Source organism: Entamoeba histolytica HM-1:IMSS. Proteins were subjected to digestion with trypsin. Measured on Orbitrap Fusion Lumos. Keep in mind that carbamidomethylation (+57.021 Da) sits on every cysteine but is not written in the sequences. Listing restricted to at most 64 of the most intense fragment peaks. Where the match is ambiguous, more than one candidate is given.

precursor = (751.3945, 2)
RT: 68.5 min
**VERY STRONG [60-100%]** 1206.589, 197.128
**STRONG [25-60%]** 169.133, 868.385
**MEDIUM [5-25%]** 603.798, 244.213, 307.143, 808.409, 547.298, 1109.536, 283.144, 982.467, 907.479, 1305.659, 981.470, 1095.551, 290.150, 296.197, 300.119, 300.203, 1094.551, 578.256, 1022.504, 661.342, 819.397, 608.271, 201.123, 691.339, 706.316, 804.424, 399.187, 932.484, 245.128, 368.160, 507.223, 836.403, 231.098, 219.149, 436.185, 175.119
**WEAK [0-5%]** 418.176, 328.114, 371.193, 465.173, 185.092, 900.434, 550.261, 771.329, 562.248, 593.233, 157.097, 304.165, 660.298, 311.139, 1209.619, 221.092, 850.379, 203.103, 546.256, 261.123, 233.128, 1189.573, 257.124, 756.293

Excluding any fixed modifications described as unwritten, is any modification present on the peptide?
Negative.

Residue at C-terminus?
Arginine, written R.

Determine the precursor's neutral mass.
The neutral mass is 1500.774 Da, from (m/z − 1.00728) × 2.

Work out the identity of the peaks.
| m/z | ion |
|---|---|
| 157.097 | internal PS-28 |
| 169.133 | a2 |
| 175.119 | y1 |
| 185.092 | internal PS |
| 197.128 | b2 |
| 296.197 | b3 |
| 300.119 | internal PSD |
| 399.187 | internal VPSD |
| 546.256 | internal PSDVF |
| 547.298 | y4 |
| 603.798 | y10^2 |
| 660.298 | internal PSDVFN |
| 661.342 | y5 |
| 808.409 | y6 |
| 907.479 | y7 |
| 1022.504 | y8 |
| 1109.536 | y9 |
| 1189.573 | y10-17 |
| 1206.589 | y10 |
| 1305.659 | y11 |

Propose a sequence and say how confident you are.
VPVPSDVFNPQFR [firm, 99%]
Probably mixed in: AAFYGAPDDHLIIPYTAECK, 3+, precursor 751.36. Ions: b3 290.150, y2 307.143, y3 436.185, y4 507.223, y5 608.271, y6 771.329, y7 868.385, y8 981.470, y9 1094.551